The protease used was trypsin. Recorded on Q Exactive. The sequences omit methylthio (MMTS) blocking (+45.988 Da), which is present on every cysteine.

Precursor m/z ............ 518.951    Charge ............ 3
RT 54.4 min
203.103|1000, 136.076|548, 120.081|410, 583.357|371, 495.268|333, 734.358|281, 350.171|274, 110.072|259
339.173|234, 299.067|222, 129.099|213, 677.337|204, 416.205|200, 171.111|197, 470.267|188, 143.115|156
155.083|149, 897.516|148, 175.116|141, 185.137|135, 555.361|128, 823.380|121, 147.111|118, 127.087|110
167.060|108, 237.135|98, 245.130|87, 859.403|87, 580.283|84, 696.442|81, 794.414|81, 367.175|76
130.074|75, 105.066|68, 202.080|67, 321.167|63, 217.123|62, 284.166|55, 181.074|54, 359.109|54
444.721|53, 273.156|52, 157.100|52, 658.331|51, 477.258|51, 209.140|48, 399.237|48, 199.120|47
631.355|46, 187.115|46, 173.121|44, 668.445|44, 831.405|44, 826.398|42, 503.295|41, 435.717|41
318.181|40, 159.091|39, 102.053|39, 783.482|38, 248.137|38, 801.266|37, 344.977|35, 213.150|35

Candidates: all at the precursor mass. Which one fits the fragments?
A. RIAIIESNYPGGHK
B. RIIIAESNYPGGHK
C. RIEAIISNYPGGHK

C fits best.

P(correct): 99%
Identified fragments: y(1) at 147.11, y(2) at 284.17, y(5) at 495.27, y(5)^2 at 248.14, y(6) at 658.33, y(8) at 859.40, b(3) at 399.24, b(4) at 470.27, b(5) at 583.36, b(6) at 696.44, b(7) at 783.48, b(8) at 897.52, b(2)-17^2 at 127.09, a(5) at 555.36, a(6) at 668.45, H immonium at 110.07, Y immonium at 136.08